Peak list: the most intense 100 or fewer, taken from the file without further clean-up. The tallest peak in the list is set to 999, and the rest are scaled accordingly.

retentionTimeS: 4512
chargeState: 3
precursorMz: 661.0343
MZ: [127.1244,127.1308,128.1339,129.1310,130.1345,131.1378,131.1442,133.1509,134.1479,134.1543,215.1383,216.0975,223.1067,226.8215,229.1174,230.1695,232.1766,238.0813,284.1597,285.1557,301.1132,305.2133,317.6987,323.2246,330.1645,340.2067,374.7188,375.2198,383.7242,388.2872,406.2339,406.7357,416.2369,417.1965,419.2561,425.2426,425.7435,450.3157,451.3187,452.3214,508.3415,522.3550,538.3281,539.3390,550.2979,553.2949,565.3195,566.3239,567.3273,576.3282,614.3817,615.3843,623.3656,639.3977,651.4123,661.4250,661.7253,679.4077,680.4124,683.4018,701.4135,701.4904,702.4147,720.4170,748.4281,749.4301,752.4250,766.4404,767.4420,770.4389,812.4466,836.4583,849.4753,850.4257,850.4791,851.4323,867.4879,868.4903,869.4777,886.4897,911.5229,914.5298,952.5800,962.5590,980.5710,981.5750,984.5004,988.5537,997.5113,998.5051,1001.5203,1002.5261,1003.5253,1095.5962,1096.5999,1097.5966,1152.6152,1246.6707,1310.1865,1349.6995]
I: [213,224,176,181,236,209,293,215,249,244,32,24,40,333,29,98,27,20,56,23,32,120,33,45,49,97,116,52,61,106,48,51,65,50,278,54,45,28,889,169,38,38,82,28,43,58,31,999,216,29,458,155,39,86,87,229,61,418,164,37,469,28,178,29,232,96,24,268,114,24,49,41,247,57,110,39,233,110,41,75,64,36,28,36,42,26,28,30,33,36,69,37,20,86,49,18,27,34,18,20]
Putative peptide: (+304.21)-NFISTLDGQSYK(+304.21)
Posterior probability: 99%
Alternative assignments: none in contention
PTMs: a TMTpro tag on the N-terminus and a TMTpro tag on K12
Molecular formula: C77[13C]14H143N17[15N]4O27
Theoretical neutral mass: 1980.0813 Da
Intensity explained: 78%
Backbone bonds with an ion: 11 of 11
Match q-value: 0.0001
Protein match: Outer membrane protein beta-barrel domain-containing protein (Bd3894, Q6MGN0)
Location: 157-168
Species: Bdellovibrio bacteriovorus
Identified fragments: 566.3239: b2, 451.3187: y1, 701.4135: y3, 614.3817: y2, 679.4077: b3, 131.1442: reporter, 419.2561: b1, 766.4404: b4, 134.1479: reporter, 849.4753: b5-H2O, 134.1543: reporter, 130.1345: reporter, 867.4879: b5, 748.4281: b4-H2O, 127.1308: reporter, 567.3273: b2 isotope, 133.1509: reporter, 127.1244: reporter, 131.1378: reporter, 129.1310: reporter, 702.4147: y3 isotope, 128.1339: reporter, 452.3214: y1 isotope, 680.4124: b3 isotope, 615.3843: y2 isotope, 305.2133: whole tag, 767.4420: b4 isotope, 850.4791: b5-H2O isotope, 868.4903: b5 isotope, 749.4301: b4-H2O isotope, 651.4123: a3, 1095.5962: b7, 538.3281: a2, 886.4897: y5, 1001.5203: y6, 417.1965: int. STLD, 330.1645: int. TLD, 1096.5999: b7 isotope, 812.4466: y4-NH3, 406.2339: y4-H2O^2+, 980.5710: b6, 683.4018: y3-H2O, 1002.5261: y6 isotope, 962.5590: b6-H2O, 301.1132: int. DGQ, 215.1383: int. TL, 229.1174: int. LD, 984.5004: y6-NH3, 952.5800: a6, 1152.6152: b8, 981.5750: b6 isotope, 216.0975: int. QS, 1003.5253: y6 2nd isotope, 1349.6995: b10-H2O, 1097.5966: b7 2nd isotope

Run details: Species sampled: Bdellovibrio bacteriovorus HD100. enzyme=trypsin. Instrument of acquisition: Orbitrap Fusion Lumos.